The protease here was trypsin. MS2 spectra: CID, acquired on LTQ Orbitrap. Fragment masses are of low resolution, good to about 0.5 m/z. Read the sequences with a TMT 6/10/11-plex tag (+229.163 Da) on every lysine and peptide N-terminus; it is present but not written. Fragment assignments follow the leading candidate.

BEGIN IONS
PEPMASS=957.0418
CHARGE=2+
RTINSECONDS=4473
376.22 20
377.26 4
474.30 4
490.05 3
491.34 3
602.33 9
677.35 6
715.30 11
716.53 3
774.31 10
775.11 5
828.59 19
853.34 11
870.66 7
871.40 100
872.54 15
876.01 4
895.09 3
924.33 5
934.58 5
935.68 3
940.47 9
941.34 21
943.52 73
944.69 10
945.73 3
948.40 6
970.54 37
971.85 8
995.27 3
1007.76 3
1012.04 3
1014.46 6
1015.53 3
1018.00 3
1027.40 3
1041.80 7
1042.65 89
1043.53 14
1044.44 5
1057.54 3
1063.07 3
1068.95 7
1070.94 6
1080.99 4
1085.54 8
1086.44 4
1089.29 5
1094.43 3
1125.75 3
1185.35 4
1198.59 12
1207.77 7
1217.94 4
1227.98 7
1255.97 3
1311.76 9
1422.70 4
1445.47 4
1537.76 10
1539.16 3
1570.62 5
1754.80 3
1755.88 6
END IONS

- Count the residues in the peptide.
  Its length is 13 residues.

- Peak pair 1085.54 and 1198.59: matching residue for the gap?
  Gap 113.05: leucine or isoleucine (L/I), residue mass 113.08.

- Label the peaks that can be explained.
  y_1 376.22, y_2 491.34, y_4 677.35, y_5 774.31, y_6 871.40, y_7 970.54, y_8 1085.54, y_9 1198.59, y_10 1311.76, b_2 474.30, b_3 602.33, b_4 715.30, b_5 828.59, b_6 943.52, b_7 1042.65, b_12 1537.76, y_6-18 853.34, y_1 13C 377.26, y_5 13C 775.11, y_6 13C 872.54, b_6 13C 944.69, b_7 13C 1043.53, y_8 13C 1086.44

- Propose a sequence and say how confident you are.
  1. IMQLLDVPPGEDK, 0.99